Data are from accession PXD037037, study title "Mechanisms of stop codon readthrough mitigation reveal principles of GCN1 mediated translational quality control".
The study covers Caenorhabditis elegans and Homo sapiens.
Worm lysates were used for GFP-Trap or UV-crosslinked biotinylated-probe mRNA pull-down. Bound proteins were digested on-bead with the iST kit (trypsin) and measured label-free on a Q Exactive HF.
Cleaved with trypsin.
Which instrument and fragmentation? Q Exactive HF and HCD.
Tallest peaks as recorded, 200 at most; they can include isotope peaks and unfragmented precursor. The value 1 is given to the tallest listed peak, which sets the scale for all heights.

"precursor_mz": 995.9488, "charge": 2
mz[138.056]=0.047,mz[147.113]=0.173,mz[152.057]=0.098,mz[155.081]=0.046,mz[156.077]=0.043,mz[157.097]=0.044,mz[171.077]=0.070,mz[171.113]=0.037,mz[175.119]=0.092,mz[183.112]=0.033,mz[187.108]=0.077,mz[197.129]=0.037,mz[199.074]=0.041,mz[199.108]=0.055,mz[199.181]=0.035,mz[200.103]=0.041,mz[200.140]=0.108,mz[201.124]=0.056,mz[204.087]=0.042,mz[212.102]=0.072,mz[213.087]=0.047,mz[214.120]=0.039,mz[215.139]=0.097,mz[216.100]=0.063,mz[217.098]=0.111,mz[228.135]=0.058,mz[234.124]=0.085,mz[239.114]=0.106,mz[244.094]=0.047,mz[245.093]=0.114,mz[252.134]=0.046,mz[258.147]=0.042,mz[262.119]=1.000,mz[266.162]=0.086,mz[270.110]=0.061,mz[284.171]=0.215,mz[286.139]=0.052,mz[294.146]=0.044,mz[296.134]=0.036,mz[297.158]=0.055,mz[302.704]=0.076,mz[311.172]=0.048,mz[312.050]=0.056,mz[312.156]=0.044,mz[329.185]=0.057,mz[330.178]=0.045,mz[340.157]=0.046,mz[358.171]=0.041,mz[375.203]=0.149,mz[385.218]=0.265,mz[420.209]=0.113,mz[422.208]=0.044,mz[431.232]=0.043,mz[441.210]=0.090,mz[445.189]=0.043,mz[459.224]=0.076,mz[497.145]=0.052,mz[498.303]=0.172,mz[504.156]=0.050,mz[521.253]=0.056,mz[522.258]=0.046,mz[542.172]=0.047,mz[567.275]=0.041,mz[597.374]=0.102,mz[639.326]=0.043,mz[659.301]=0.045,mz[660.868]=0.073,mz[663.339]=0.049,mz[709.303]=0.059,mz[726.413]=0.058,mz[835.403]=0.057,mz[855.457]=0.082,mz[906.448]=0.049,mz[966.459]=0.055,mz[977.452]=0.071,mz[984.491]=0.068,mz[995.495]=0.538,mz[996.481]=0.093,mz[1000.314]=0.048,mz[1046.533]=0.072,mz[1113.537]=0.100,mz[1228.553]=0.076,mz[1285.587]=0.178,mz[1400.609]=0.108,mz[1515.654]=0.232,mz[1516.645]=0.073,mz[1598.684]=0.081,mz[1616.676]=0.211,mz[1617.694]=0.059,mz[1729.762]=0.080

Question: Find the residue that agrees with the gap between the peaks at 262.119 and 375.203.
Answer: The gap equals 113.084 and corresponds to leucine or isoleucine (L/I), which has a residue mass of 113.084.

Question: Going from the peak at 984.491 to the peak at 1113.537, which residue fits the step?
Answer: Here the gap is 129.046, a match for glutamate (E) with its residue mass of 129.043.

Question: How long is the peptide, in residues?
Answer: The peptide is 17 residues long.

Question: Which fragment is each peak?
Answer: 147.113 -> y1 | 284.171 -> y2 | 385.218 -> y3 | 498.303 -> y4 | 597.374 -> y5 | 726.413 -> y6 | 855.457 -> y7 | 984.491 -> y8 | 1113.537 -> y9 | 1228.553 -> y10 | 1285.587 -> y11 | 1400.609 -> y12 | 1515.654 -> y13 | 1616.676 -> y14 | 1729.762 -> y15 | 262.119 -> b2 | 375.203 -> b3 | 266.162 -> y2-H2O | 1598.684 -> y14-H2O | 245.093 -> b2-NH3 | 358.171 -> b3-NH3 | 459.224 -> b4-NH3 | 234.124 -> a2 | 197.129 -> internal-LT-H2O | 200.140 -> internal-NL-CO | 215.139 -> internal-LT | 228.135 -> internal-NL | 239.114 -> internal-TH | 445.189 -> internal-LTDD | 1516.645 -> y13 isotope

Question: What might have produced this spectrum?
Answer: {"FNLTDDGDEEEEVLTHK": "high, 99%"}

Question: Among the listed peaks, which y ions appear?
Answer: y1, y2, y3, y4, y5, y6, y7, y8, y9, y10, y11, y12, y13, y14 and y15.

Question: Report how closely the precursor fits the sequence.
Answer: Taking 995.9474 as the calculated m/z, the error equals +1.4 ppm.